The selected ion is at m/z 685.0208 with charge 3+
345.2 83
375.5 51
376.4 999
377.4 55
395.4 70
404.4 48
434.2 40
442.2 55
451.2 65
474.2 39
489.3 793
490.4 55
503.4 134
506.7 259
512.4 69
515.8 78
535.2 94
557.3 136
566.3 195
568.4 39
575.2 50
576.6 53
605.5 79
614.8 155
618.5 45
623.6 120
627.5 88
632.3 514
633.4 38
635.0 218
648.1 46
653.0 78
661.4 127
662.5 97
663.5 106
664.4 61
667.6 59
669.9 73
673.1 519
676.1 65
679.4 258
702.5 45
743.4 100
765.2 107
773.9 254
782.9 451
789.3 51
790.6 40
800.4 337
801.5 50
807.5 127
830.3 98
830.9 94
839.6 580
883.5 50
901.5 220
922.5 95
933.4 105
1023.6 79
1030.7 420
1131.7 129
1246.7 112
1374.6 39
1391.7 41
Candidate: (+229.16)-TGDEPATETDQW(+3.99)LK(+229.16) (confidence 90%)
Chemical formula: C83[13C]8H143N19[15N]2O32
Error: -0.6 ppm
Backbone bonds with an ion: 10 of 13
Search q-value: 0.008
From protein: Translocon-associated protein TRAP alpha subunit (PAPYR_4285, A0ABQ8UK14)
Organism: Paratrimastix pyriformis
Annotated peaks:
- y1, 376.4
- y2, 489.3
- y4, 807.5
- y4 2+, 404.4
- y5, 922.5
- y6, 1023.6
- y6 2+, 512.4
- y8 2+, 627.5
- b3, 503.4
- b4, 632.3
- b6, 800.4
- b7, 901.5
- b7 2+, 451.2
- b8, 1030.7
- b8 2+, 515.8
- b9, 1131.7
- b9 2+, 566.3
- b10, 1246.7
- b11, 1374.6
- b12 2+, 782.9
- b13 2+, 839.6
- y3-H2O, 661.4
- y8-H2O 2+, 618.5
- y10-H2O 2+, 702.5
- b7-H2O, 883.5
- b7-H2O 2+, 442.2
- b8-H2O 2+, 506.7
- b9-H2O 2+, 557.3
- b10-H2O 2+, 614.8
- b12-H2O 2+, 773.9
- y1 isotope, 377.4
- y2 isotope, 490.4
- b4 isotope, 633.4
- b6 isotope, 801.5

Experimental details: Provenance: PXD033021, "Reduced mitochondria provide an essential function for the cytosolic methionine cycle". The specimen is from Paratrimastix pyriformis. Sample conditions: material: cells; tmt channels: differential centrifugation subcellular fractions (LOPIT). Protease used: trypsin. Fragmentation was carried out by CID, with Orbitrap Fusion as the instrument. Fragment m/z values are accurate only to about 0.5.